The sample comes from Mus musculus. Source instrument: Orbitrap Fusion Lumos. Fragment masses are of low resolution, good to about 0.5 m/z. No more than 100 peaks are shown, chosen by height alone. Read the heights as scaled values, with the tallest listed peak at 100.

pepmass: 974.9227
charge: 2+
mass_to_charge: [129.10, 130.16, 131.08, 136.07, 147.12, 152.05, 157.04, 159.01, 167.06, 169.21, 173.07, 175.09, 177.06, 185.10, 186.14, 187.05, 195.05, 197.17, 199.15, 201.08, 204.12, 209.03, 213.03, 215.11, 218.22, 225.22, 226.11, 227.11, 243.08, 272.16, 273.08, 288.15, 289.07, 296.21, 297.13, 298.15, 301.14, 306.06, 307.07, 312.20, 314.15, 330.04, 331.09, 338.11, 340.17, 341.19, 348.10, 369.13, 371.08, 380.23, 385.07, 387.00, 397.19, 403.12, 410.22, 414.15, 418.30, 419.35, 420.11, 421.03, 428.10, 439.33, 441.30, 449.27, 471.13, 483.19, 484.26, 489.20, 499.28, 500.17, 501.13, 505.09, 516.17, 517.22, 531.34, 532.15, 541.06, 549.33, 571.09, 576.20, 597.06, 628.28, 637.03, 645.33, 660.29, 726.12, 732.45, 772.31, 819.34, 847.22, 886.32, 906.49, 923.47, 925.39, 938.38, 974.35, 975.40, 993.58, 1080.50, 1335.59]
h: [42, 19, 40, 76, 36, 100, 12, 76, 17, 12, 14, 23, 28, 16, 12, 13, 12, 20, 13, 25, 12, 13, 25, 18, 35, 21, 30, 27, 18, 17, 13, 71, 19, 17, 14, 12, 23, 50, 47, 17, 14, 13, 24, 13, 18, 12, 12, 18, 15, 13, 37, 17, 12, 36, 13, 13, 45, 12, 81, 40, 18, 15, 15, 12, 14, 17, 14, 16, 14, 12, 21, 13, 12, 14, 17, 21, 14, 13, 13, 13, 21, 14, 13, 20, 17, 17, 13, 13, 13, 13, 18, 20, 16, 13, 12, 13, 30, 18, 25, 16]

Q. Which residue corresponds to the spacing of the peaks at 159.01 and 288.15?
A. That is a gap of 129.14, so it matches glutamate (E) (residue mass 129.04).

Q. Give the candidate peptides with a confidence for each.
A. SAELDAS[Phospho]DSSSSSNLSLAK
Match probability: 0.85
Could also be: SAELDASDS[Phospho]SSSSNLSLAK (prob. 0.10)

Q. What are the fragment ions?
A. 147.12 is y1, 218.22 is y2, 331.09 is y3, 418.30 is y4, 531.34 is y5, 645.33 is y6, 732.45 is y7, 819.34 is y8, 906.49 is y9, 993.58 is y10, 1080.50 is y11, 541.06 is y11^2, 159.01 is b2, 288.15 is b3, 516.17 is b5, 129.10 is y1-H2O, 1335.59 is y14-H3PO4, 938.38 is b9-H2O, 131.08 is a2, 419.35 is y4 iso1

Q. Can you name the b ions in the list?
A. b2, b3 and b5.

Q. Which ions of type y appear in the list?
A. y1, y2, y3, y4, y5, y6, y7, y8, y9, y10 and y11.